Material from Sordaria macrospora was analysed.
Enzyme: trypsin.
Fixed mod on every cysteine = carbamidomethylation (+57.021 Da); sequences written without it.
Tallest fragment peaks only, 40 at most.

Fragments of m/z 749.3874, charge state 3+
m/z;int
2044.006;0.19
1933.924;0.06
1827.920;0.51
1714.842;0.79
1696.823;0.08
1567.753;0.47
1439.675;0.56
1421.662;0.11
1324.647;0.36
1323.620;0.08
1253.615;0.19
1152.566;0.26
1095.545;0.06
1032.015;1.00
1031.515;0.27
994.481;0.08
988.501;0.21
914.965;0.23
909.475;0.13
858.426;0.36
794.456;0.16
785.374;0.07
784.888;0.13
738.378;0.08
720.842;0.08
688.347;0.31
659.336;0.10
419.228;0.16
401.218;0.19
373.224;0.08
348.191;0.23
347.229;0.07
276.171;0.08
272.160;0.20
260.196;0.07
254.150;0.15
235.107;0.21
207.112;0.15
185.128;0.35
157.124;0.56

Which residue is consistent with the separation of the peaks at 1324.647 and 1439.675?
The gap amounts to 115.028; the matching residue is aspartate (D) at residue mass 115.027.

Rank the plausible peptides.
AISFLFKDATGGEDRQYSLK - almost certain, 99%

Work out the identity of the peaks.
| m/z | ion |
|---|---|
| 185.128 | b2 |
| 207.112 | int. SF-CO |
| 235.107 | int. SF |
| 254.150 | b3-H2O |
| 260.196 | y2 |
| 272.160 | b3 |
| 276.171 | int. FK |
| 347.229 | y3 |
| 348.191 | int. ISF |
| 401.218 | b4-H2O |
| 419.228 | b4 |
| 794.456 | y6 |
| 909.475 | y7 |
| 1031.515 | y18 2+ |
| 1095.545 | y9 |
| 1152.566 | y10 |
| 1253.615 | y11 |
| 1324.647 | y12 |
| 1421.662 | y13-H2O |
| 1439.675 | y13 |
| 1696.823 | y15-H2O |
| 1714.842 | y15 |
| 1827.920 | y16 |
| 2044.006 | y18-H2O |

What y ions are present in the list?
y2, y3, y6, y7, y9, y10, y11, y12, y13, y15, y16 and y18.

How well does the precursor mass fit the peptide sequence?
The calculated value is m/z 749.3866, and the resulting error is +1.1 ppm.

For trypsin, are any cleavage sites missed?
n = 2; after K7 and R15.

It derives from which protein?
APP protein (app, Q50JB7), residues 92 to 111.